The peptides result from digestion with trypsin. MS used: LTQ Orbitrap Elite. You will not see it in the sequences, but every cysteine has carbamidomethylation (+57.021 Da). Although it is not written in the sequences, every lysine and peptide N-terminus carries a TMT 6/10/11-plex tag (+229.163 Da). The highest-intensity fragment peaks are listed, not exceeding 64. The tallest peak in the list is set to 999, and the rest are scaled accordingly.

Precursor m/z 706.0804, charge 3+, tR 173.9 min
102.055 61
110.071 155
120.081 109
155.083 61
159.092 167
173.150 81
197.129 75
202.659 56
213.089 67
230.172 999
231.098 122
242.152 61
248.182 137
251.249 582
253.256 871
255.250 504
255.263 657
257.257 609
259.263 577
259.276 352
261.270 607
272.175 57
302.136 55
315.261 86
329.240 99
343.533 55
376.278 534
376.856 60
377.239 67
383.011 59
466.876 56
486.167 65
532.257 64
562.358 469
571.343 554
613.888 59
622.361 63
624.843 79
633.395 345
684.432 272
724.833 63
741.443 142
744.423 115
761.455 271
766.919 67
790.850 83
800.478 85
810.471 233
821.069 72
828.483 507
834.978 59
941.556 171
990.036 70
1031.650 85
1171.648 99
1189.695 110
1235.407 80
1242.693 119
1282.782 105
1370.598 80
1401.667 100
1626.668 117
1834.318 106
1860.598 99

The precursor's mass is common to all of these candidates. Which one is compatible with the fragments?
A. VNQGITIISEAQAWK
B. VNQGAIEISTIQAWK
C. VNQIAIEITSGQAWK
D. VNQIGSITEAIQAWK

Chosen: D (VNQIGSITEAIQAWK). Matched b and y ion counts: 7 for A, 7 for B, 8 for C and 11 for D.

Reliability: high
Matched peaks:
imm(E) 102.055
imm(W) 159.092
tag ion 230.172
int(TEA) 302.136
b(1) 329.240
y(1) 376.278
y(2) 562.358
b(3) 571.343
y(3) 633.395
b(4) 684.432
b(5) 741.443
y(4)-NH3 744.423
y(4) 761.455
b(6)-H2O 810.471
b(6) 828.483
b(9) 1171.648
b(10) 1242.693